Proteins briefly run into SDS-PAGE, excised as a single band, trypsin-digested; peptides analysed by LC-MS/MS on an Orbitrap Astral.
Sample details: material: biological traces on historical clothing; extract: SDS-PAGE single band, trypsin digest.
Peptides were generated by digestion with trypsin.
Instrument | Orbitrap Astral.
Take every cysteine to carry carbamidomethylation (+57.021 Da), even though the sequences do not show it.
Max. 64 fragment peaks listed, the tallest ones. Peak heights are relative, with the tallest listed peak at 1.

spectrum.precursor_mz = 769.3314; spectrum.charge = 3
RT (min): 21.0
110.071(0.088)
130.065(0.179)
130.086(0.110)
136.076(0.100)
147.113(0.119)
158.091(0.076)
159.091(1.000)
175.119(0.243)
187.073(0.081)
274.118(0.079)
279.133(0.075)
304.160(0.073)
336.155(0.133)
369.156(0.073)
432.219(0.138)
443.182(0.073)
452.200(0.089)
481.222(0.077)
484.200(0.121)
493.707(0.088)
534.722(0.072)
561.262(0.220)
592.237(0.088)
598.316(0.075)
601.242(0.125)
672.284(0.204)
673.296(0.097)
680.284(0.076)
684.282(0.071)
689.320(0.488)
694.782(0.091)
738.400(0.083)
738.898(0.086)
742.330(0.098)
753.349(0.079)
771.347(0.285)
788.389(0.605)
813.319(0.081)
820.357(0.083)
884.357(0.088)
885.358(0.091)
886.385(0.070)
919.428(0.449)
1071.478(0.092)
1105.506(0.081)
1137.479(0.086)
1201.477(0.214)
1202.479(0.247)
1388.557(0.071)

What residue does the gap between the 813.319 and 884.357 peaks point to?
The gap is 71.038, which matches alanine (A), residue mass 71.037.

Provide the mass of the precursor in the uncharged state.
Computed: 2304.972 Da. Method: (m/z − 1.00728) × 3.

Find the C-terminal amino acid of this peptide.
Arginine, symbol R.

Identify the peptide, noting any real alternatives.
{"M[Oxidation]GEVHDGAATTDWMVQEQER": "secure"}

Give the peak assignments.
y1 = 175.119; y2 = 304.160; y3 = 432.219; y4 = 561.262; y5 = 689.320; y6 = 788.389; y7 = 919.428; y8 = 1105.506; b8 = 813.319; b9 = 884.357; b12 = 1201.477; b12^2+ = 601.242; y1-NH3 = 158.091; y5-H2O^2+ = 336.155; b9-CH4SO = 820.357; b10-H2O^2+ = 484.200; b11-H2O^2+ = 534.722; b12-CH4SO = 1137.479; b12-H2O^2+ = 592.237; internal-GE = 187.073; immonium H = 110.071; immonium W = 159.091; b9 isotope = 885.358; b12 isotope = 1202.479